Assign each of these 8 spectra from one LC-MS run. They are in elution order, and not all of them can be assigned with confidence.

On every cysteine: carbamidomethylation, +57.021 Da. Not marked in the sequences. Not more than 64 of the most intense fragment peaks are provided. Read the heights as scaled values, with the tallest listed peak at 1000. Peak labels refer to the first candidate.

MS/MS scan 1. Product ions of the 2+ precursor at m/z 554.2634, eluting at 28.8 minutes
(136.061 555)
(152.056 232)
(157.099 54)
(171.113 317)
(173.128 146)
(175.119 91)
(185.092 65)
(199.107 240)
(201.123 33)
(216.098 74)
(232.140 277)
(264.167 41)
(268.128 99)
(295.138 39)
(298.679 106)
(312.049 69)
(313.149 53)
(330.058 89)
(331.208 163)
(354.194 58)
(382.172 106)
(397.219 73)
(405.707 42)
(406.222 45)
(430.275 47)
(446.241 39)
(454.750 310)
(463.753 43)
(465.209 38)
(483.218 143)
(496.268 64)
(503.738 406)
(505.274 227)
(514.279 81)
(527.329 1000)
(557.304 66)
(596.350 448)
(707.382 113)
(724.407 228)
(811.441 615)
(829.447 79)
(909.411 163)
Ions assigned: 175.119 y1 +R, 232.140 y2 +G, 331.208 y3 +V, 430.275 y4 +V, 527.329 y5 +P, 264.167 y5++, 909.411 y8 +SQS[Phospho], 503.738 y9++ +P, 199.107 b2 +TP, 596.350 y6-H3PO4, 298.679 y6-H3PO4++, 724.407 y7-H3PO4, 811.441 y8-H3PO4, 406.222 y8-H3PO4++, 454.750 y9-H3PO4++, 268.128 b3-H2O, 483.218 b5-H3PO4, 171.113 a2, 505.274 parent-H3PO4++, 157.099 int. VG, 185.092 int. PS, 216.098 int. SQ, 295.138 int. PSQ-H2O, 313.149 int. PSQ
Peptide: TPSQS[Phospho]PVVGR - very high

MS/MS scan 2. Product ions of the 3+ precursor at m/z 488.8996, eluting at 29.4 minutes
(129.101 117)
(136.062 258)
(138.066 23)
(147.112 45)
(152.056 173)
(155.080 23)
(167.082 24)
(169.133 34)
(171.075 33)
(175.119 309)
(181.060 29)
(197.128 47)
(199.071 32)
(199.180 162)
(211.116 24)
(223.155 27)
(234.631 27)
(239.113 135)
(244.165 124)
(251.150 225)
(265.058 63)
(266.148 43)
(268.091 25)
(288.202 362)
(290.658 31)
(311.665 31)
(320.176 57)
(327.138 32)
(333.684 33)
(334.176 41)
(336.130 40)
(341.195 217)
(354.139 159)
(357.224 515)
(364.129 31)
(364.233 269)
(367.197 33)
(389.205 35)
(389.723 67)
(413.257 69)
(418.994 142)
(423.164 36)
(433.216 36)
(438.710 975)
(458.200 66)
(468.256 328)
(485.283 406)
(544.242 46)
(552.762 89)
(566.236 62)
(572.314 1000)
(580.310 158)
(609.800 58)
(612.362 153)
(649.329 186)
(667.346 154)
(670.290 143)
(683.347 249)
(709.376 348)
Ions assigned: 175.119 y1 +R, 288.202 y2 +L, 670.290 y5 +SQS[Phospho], 364.233 b3 +ILH, 580.310 b5 +TD, 290.658 b5++, 667.346 b6 +S, 334.176 b6++, 357.224 y3-H3PO4, 485.283 y4-H3PO4, 566.236 y4-NH3, 572.314 y5-H3PO4, 327.138 y5-NH3++, 649.329 b6-H2O, 199.180 a2, 223.155 int. LH-CO, 239.113 int. HT, 251.150 int. LH, 336.130 int. HTD-H2O, 354.139 int. HTD
Peptide: ILHTDSQSQS[Phospho]LR - very high

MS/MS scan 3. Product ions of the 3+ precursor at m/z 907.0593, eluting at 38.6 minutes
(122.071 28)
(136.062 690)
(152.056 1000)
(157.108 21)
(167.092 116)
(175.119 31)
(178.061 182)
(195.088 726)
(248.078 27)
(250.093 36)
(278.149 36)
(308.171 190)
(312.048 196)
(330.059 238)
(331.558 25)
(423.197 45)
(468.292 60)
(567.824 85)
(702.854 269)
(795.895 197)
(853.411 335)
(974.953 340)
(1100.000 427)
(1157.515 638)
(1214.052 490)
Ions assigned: 175.119 y1 +R, 468.292 y4 +PPV, 567.824 y11++, 195.088 b2 +GH, 308.171 b3 +I, 423.197 b4 +D, 157.108 y1-H2O, 795.895 y15-H3PO4++, 853.411 y16-H3PO4++, 974.953 y19-H3PO4++, 1100.000 y21-H3PO4++, 1157.515 y22-H3PO4++, 1214.052 y23-H3PO4++, 167.092 a2
Peptide: GHIDSYGADDS[Phospho]EEEGAGPVERPPVR - high

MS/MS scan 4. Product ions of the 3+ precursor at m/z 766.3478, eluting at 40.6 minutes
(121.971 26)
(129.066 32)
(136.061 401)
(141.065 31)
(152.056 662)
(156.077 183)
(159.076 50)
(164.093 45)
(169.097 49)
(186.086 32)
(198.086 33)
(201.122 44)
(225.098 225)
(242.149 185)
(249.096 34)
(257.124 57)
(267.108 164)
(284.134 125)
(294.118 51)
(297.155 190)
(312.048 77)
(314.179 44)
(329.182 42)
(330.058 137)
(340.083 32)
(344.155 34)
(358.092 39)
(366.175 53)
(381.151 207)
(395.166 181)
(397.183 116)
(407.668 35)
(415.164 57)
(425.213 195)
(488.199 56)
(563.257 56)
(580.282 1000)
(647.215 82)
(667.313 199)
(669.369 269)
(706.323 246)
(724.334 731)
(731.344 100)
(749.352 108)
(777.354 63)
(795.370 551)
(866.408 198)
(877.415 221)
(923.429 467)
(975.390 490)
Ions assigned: 156.077 y1 +H, 284.134 y2 +Q, 580.282 y5 +PAQ, 667.313 y6 +S, 724.334 y7 +G, 795.370 y8 +A, 866.408 y9 +A, 923.429 y10 +G, 225.098 b2 +SH, 647.215 b6, 975.390 b9 +SLQ, 488.199 b9++, 267.108 y2-NH3, 395.166 y3-NH3, 198.086 y3-NH3++, 563.257 y5-NH3, 706.323 y7-H2O, 777.354 y8-H2O, 294.118 b3-H2O, 381.151 b4-H3PO4, 749.352 b8-H3PO4, 415.164 b8-H2O++, 877.415 b9-H3PO4, 129.066 int. GA, 141.065 int. AS-H2O, 159.076 int. AS, 169.097 int. PA, 186.086 int. GAG, 201.122 int. SL, 242.149 int. LQ, 257.124 int. QQ, 297.155 int. PAQ, 329.182 int. SLQ, 425.213 int. PAQQ
Peptide: SHSS[Phospho]PASLQLGTGAGAAGSPAQQH - low or SHS[Phospho]SPASLQLGTGAGAAGSPAQQH - low

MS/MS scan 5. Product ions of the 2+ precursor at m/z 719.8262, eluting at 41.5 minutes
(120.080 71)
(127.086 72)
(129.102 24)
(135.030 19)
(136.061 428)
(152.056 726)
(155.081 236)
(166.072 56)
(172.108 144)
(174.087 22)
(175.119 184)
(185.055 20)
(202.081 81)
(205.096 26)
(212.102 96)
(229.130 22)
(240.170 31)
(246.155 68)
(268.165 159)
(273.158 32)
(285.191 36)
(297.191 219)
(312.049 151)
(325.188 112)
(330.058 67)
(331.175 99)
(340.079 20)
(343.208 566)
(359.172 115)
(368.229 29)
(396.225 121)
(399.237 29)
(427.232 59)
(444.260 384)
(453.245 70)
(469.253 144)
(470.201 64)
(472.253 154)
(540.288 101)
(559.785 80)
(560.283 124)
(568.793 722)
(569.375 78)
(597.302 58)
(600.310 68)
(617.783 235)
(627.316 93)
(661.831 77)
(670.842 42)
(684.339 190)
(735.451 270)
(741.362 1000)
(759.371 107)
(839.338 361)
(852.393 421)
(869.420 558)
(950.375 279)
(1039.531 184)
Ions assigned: 175.119 y1 +R, 246.155 y2 +A, 343.208 y3 +P, 839.338 y9, 617.783 y13++, 205.096 b2 +FG, 359.172 b4 +PG, 472.253 b5 +L, 600.310 b6 +Q, 229.130 y2-NH3, 469.253 y5-H3PO4, 540.288 y6-H3PO4, 627.316 y7-H3PO4, 684.339 y8-H3PO4, 741.362 y9-H3PO4, 869.420 y10-H3PO4, 950.375 y10-NH3, 1039.531 y12-H3PO4, 568.793 y13-H3PO4++, 597.302 y14-H3PO4++, 331.175 a4, 444.260 a5, 670.842 parent-H3PO4++, 127.086 int. GP-CO, 155.081 int. GP, 202.081 int. GGS, 212.102 int. GPG, 268.165 int. PGL, 325.188 int. GPGL, 396.225 int. PGLQ, 453.245 int. PGLQG, 120.080 F immonium
Peptide: FGPGLQGGSAGS[Phospho]PAR - very high

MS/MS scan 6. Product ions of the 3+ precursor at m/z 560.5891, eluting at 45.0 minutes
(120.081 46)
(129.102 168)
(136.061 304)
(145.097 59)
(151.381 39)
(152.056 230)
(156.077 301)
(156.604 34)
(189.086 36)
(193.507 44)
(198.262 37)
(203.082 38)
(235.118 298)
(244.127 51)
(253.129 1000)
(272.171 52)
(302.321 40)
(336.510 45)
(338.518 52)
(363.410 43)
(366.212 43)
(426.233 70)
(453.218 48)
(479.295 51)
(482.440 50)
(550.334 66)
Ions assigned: 156.077 y1 +H, 253.129 y2 +P, 366.212 y3 +I, 479.295 y4 +I, 550.334 y5 +A, 244.127 b2 +KD, 235.118 y2-H2O, 426.233 b4-H3PO4, 189.086 int. ST
Peptide: KDS[Phospho]LESDSSTAIIPH - low or KDSLESDS[Phospho]STAIIPH - very low or KDSLES[Phospho]DSSTAIIPH - very low or KDSLESDSS[Phospho]TAIIPH - very low

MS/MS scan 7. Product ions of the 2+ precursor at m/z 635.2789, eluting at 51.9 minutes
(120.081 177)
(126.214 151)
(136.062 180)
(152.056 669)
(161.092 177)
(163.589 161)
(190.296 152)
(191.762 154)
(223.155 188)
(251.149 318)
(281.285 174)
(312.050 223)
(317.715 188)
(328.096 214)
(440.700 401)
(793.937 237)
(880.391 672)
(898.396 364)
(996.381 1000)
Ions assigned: 161.092 y2 +AA, 251.149 b2 +HL, 996.381 b8, 898.396 b8-H3PO4, 223.155 a2, 120.081 F immonium
Peptide: HLFSS[Phospho]TENLAA - very low or HLFS[Phospho]STENLAA - very low or HLFSST[Phospho]ENLAA - very low

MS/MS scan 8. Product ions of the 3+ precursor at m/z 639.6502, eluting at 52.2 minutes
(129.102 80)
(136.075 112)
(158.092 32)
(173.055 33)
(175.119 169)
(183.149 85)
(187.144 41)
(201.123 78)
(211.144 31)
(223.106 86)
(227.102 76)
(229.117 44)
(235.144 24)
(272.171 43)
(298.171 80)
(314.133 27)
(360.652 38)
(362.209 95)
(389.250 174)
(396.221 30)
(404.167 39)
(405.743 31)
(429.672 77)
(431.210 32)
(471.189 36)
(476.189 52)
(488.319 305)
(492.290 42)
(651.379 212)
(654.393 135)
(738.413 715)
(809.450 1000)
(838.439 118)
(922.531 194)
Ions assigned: 175.119 y1 +R, 389.250 y3 +TL, 488.319 y4 +V, 651.379 y5 +Y, 738.413 y6 +S, 809.450 y7 +A, 922.531 y8 +I, 360.652 b6++, 404.167 b7++ +S, 158.092 y1-NH3, 396.221 b4-H3PO4, 476.189 b4-H2O, 201.123 int. VT, 227.102 int. PE, 314.133 int. PES, 136.075 Y immonium
Peptide: KS[Phospho]PTPESSTIASYVTLR - high or KSPT[Phospho]PESSTIASYVTLR - very low

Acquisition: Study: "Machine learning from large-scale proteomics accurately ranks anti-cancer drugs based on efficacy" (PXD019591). The sample was obtained from Homo sapiens. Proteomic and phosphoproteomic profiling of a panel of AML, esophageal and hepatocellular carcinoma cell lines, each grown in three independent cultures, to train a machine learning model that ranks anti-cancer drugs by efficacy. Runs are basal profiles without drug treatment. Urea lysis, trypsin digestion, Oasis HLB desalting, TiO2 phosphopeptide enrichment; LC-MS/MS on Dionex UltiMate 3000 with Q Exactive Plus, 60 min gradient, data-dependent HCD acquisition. Sample details: material: cancer cell line. The sample was digested using trypsin. What were the spectra measured on? Q Exactive Plus.